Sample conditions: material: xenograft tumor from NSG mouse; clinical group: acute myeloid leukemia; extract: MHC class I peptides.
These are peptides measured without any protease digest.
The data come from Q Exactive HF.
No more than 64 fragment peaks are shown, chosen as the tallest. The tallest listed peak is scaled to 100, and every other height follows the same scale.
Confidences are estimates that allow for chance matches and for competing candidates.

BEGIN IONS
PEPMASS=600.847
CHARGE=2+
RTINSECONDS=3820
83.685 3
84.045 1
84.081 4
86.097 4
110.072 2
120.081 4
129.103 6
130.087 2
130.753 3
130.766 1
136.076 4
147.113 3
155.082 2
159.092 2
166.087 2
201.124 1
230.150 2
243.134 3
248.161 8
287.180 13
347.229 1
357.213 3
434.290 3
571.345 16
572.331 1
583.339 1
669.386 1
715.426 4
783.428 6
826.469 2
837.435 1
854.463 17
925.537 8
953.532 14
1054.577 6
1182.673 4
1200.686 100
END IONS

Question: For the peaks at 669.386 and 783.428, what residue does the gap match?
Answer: The spacing of 114.042 matches asparagine (N), whose residue mass is 114.043.

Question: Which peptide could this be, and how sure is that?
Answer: GRIGVWNAVTK
Probability correct: 0.99
Could also be: nothing close

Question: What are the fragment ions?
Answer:
m/z 84.081: immonium K-NH3
m/z 86.097: immonium L/I
m/z 129.103: y1-H2O
m/z 130.087: y1-NH3
m/z 147.113: y1
m/z 159.092: immonium W
m/z 230.150: y2-H2O
m/z 248.161: y2
m/z 347.229: y3
m/z 572.331: y10^2
m/z 669.386: b6
m/z 783.428: b7
m/z 826.469: a8
m/z 837.435: b8-NH3
m/z 854.463: b8
m/z 925.537: a9
m/z 953.532: b9
m/z 1054.577: b10
m/z 1200.686: precursor

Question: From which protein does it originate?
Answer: SH3KBP1-binding protein 1 (SHKBP1, Q8TBC3), residues 307 to 317.